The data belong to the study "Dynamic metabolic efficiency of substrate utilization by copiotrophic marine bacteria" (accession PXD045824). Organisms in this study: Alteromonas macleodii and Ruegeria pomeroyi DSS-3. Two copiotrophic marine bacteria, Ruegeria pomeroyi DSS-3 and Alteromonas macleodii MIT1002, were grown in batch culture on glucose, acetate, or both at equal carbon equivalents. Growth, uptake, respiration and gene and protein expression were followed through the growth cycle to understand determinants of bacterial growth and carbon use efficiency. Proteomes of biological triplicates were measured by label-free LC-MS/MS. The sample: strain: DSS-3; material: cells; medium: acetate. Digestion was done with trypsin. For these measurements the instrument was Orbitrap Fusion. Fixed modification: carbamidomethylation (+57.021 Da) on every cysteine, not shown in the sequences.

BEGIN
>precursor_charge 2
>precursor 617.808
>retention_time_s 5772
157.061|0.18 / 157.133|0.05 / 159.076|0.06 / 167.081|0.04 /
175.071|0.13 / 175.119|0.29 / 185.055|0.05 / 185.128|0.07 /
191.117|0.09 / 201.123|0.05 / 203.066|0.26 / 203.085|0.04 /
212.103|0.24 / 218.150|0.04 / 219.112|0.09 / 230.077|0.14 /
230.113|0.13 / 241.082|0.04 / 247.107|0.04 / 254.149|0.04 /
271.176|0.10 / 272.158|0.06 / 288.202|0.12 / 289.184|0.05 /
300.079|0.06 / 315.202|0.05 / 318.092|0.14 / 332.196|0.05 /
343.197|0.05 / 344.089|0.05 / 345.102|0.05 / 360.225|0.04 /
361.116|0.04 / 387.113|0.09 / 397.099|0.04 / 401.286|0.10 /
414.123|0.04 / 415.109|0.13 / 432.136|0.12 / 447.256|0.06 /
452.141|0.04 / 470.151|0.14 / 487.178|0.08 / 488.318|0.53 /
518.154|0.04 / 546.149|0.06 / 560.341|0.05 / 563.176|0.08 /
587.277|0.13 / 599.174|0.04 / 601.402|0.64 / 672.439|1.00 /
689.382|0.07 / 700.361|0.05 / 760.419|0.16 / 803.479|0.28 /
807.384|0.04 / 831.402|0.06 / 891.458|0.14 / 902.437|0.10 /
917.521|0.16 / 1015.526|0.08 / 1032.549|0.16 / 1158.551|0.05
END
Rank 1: SDDNMALSILR
Match probability: 0.99
Next best: -
PTMs: none; Chemical formula: C50H87N15O19S; Explained intensity: 66%; Taxon: Ruegeria pomeroyi; Neutral mass: 1233.601 Da; Stretches of unproven order: S1-D2
Peak labels: 672.439 y_6, 601.402 y_5, 488.318 y_4, 175.119 y_1, 803.479 y_7, 203.066 b_2, 917.521 y_8, 1032.549 y_9, 318.092 b_3, 230.077 int. DN, 175.071 a_2, 415.109 b_4-NH3, 288.202 y_2, 432.136 b_4, 271.176 y_2-NH3, 401.286 y_3, 1015.526 y_9-NH3, 563.176 b_5, 185.128 int. AL, 272.158 int. ALS, 546.149 b_5-NH3, 300.079 b_3-H2O, 157.133 int. AL-CO, 345.102 int. DDN, 201.123 int. LS, 185.055 b_2-H2O, 361.116 int. DNM, 203.085 int. MA, 414.123 b_4-H2O, 254.149 int. ALS-H2O
Apparently also in the isolation window: ASALMAELSAAAK, charge 2, m/z 617.33; its peaks: 159.076 b_2, 218.150 y_2, 230.113 b_3, 343.197 b_4, 360.225 y_4, 447.256 y_5, 560.341 y_6, 689.382 y_7, 760.419 y_8, 891.458 y_9